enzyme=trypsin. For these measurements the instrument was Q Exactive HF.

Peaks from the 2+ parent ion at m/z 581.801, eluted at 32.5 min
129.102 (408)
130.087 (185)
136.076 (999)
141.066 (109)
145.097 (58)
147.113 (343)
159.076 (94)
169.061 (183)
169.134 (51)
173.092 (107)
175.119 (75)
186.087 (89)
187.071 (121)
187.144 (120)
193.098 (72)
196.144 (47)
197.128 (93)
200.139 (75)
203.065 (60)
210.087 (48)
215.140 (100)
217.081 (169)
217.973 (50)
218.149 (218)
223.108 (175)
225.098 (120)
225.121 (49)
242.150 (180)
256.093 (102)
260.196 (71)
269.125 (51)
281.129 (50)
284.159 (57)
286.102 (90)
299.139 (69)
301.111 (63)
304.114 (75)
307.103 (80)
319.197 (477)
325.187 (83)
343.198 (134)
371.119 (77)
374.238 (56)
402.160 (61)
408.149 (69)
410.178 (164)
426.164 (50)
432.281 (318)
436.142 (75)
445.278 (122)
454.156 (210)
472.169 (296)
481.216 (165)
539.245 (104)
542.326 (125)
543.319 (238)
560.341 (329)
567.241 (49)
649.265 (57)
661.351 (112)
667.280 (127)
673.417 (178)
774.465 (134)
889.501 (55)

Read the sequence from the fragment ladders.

The precursor is at m/z 581.801, its charge is 2+, and its neutral mass is 1161.587 Da.

y series | from C-terminus | start H2O + H+ (19.018):
y1 147.113: +128.095 = K
y2 218.149: +71.036 = A
y3 319.197: +101.048 = T
y4 432.281: +113.084 = L/I
y5 560.341: +128.060 = Q
y6 673.417: +113.076 = L/I
y7 774.465: +101.048 = T
y8 889.501: +115.036 = D
How far from the last y ion to MH+? 273.09 = a gap that could be S + W

Sequence with mass gaps: <gap 273.09>DTLQLTAK. Any L could be I.

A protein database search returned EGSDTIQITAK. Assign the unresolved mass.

273.09 Da is EGS, whose residues add up to 273.096.
Total: 1161.588 Da calculated, 1161.587 Da from the precursor.

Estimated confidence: 0.99
Matched peaks:
147.113	y1
218.149	y2
319.197	y3
432.281	y4
560.341	y5
673.417	y6
774.465	y7
889.501	y8
187.071	b2
129.102	y1-18
130.087	y1-17
200.139	y2-18
542.326	y5-18
543.319	y5-17
169.061	b2-18
256.093	b3-18
371.119	b4-18
472.169	b5-18
159.076	a2
286.102	int(SDT-18)
304.114	int(SDT)
325.187	int(TIQ-18)
343.198	int(TIQ)